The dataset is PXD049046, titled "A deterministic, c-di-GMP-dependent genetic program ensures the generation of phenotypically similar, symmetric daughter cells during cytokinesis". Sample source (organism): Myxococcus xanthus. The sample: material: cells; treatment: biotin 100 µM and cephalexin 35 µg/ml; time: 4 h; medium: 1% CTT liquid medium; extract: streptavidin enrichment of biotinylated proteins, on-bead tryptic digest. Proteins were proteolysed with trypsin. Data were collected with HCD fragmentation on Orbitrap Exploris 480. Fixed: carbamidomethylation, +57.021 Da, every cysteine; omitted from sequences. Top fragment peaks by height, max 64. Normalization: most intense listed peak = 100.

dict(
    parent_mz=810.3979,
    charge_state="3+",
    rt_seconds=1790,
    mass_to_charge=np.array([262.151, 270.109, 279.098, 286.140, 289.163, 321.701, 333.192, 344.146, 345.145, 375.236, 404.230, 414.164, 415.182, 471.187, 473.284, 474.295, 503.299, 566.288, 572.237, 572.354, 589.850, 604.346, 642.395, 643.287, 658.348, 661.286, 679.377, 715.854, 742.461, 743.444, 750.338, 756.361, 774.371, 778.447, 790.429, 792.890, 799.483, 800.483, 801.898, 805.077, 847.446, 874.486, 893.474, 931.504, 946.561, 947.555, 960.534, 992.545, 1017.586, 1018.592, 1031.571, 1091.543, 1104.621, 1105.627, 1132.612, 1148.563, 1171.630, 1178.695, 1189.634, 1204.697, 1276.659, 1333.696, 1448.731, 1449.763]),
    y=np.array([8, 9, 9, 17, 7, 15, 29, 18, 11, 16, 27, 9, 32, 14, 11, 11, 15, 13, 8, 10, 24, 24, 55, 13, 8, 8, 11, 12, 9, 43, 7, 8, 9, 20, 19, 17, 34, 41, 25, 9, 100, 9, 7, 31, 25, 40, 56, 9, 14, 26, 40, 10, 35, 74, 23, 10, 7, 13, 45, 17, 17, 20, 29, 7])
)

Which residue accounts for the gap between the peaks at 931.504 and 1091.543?
The gap equals 160.039 and corresponds to cysteine (C) with carbamidomethylation, which has a residue mass of 160.031.

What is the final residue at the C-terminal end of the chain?
The residue is arginine (R).

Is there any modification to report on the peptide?
None.

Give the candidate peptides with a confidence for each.
AGPPGSVLVDVSDSGCGMTPAVLSR, secure, 99%

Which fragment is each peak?
y2	262.151
y6++	321.701
y3	375.236
y6	642.395
b8	679.377
y7	743.444
b9	778.447
y8	874.486
b10	893.474
y9	931.504
b11	992.545
y10	1091.543
y11	1148.563
Likely interfering peptide: AVDEVSAFGGIVALNR (2+, m/z 809.44): b3 286.140, y2 289.163, b4 415.182, y4 473.284, y5 572.354, y7 742.461, y8 799.483, y10 1017.586, y11 1104.621